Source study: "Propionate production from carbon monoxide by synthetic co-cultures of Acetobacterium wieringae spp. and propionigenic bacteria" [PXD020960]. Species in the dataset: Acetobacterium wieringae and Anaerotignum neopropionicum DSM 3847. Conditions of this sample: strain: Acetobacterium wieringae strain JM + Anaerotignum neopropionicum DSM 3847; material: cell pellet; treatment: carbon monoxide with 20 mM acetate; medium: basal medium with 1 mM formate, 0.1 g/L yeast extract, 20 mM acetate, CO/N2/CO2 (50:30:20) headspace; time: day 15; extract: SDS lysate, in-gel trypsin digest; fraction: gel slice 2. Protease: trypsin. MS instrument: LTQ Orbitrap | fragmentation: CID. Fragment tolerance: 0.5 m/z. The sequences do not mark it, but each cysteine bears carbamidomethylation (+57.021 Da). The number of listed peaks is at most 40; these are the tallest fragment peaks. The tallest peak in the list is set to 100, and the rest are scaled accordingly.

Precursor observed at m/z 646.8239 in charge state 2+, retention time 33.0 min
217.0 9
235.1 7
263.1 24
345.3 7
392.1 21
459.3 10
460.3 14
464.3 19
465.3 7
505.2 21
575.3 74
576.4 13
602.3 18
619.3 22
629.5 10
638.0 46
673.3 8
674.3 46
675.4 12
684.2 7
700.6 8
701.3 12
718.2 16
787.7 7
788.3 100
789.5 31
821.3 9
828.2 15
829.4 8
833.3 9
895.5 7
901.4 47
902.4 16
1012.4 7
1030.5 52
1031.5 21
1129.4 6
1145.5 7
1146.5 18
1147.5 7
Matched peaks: 235.1 a2 | 263.1 b2 | 345.3 y3 | 392.1 b3 | 460.3 y4 | 505.2 b4 | 575.3 y5 | 576.4 y5 M+1 | 602.3 b5-NH3 | 619.3 b5 | 638.0 precursor-H2O++ | 674.3 y6 | 675.4 y6 M+1 | 701.3 b6-NH3 | 718.2 b6 | 788.3 y7 | 833.3 b7 | 901.4 y8 | 902.4 y8 M+1 | 1012.4 y9-H2O | 1030.5 y9 | 1031.5 y9 M+1 | 1129.4 b10-NH3 | 1145.5 y10 | 1146.5 b10 | 1147.5 b10 M+1
Matches:
1. FDELNVDDVVK	confident, 99%
Elemental formula: C57H89N13O21 | Theoretical neutral mass: 1291.6296 Da | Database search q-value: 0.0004 | Protein match: 4-hydroxy-3-methylbut-2-enyl diphosphate reductase (ispH, A0A1F2PHE8) | Organism: Acetobacterium wieringae | Observed mass: 1291.633 Da | Residues whose order the peaks leave open: none